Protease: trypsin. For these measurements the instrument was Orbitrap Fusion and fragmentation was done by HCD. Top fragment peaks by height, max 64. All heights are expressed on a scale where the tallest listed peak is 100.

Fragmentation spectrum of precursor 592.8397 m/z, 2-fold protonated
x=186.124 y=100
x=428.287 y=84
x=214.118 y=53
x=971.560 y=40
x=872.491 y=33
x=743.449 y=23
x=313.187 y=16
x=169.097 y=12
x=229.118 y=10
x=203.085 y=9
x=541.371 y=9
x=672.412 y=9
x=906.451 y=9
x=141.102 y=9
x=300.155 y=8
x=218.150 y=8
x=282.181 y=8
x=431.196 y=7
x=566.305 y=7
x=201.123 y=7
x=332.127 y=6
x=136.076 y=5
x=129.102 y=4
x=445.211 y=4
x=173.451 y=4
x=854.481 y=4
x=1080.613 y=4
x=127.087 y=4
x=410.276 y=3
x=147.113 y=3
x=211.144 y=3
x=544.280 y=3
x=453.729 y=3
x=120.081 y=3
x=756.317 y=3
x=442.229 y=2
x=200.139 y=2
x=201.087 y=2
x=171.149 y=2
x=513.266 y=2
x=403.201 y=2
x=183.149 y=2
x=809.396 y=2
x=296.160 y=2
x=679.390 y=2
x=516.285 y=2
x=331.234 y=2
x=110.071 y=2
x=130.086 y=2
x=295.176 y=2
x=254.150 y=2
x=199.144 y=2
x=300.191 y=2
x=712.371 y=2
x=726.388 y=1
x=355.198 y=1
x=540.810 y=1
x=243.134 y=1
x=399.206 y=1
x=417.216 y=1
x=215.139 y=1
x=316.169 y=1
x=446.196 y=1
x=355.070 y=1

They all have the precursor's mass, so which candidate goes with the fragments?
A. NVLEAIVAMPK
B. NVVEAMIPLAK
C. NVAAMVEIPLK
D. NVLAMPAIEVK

B, that is, NVVEAMIPLAK. Counting the matched b and y ions gives 3 for A, 13 for B, 4 for C and 3 for D.

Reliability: 0.99
Peak assignments: 129.102 [y1-H2O] | 130.086 [y1-NH3] | 147.113 [y1] | 171.149 [internal VV-CO] | 183.149 [internal IP-CO] | 186.124 [a2] | 199.144 [internal VV] | 200.139 [y2-H2O] | 201.087 [internal EA] | 201.123 [y2-NH3] | 203.085 [internal AM] | 211.144 [internal IP] | 214.118 [b2] | 218.150 [y2] | 229.118 [internal VE] | 282.181 [internal PLA] | 295.176 [b3-H2O] | 296.160 [b3-NH3] | 300.155 [internal VEA] | 313.187 [b3] | 316.169 [internal AMI] | 331.234 [y3] | 332.127 [internal EAM] | 410.276 [y4-H2O] | 428.287 [y4] | 431.196 [internal VEAM] | 442.229 [b4] | 445.211 [internal EAMI] | 513.266 [b5] | 541.371 [y5] | 672.412 [y6] | 743.449 [y7] | 854.481 [y8-H2O] | 872.491 [y8] | 971.560 [y9]